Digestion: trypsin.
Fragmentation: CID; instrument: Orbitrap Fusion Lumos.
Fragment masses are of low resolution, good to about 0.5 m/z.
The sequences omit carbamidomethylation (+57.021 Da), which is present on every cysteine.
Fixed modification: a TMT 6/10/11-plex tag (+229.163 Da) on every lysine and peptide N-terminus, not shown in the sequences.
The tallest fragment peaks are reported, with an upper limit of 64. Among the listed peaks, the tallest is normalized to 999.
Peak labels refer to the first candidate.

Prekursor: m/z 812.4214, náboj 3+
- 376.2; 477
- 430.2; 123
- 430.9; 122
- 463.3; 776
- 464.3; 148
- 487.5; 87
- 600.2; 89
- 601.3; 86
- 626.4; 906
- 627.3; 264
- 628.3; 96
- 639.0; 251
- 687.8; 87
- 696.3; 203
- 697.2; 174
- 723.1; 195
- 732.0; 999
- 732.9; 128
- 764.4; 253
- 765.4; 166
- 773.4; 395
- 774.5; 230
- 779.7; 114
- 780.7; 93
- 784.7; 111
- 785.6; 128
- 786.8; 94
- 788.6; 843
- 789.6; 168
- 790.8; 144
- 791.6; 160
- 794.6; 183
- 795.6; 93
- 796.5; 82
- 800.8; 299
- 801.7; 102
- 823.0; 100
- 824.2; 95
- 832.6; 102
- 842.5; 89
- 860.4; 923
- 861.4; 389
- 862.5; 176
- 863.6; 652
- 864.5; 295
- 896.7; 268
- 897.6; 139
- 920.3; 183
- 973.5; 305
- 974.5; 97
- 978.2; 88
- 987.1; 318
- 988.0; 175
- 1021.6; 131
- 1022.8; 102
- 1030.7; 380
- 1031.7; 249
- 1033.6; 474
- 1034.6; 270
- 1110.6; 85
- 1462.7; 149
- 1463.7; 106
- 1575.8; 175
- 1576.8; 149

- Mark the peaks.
  376.2 y1 +K
463.3 y2 +S
626.4 y3 +Y
773.4 y4 +M[Oxidation]
860.4 y5 +S
973.5 y6 +L
487.5 y6^2
764.4 b5
863.6 b6 +V
920.3 b7 +G
1033.6 b8 +L
639.0 b10^2 +NE
696.3 b11^2 +D
1462.7 b12 +A
732.0 b12^2
1575.8 b13 +L
788.6 b13^2
987.1 b16^2 +SM[Oxidation]Y
1030.7 b17^2 +S
842.5 y5-18
823.0 b14-18^2
1021.6 b17-18^2
464.3 y2+i
627.3 y3+i
774.5 y4+i
861.4 y5+i
864.5 b6+i
974.5 y6+i
1034.6 b8+i
1463.7 b12+i
1576.8 b13+i

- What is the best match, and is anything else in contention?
  SLGNYVGLNEDALSM[Oxidation]YSK 0.99

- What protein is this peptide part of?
  Tyrosine--tRNA ligase (tyrS, Q31K19), residues 239 to 256.

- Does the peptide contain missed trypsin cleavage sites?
  No.

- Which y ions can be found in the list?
  y1, y2, y3, y4, y5 and y6.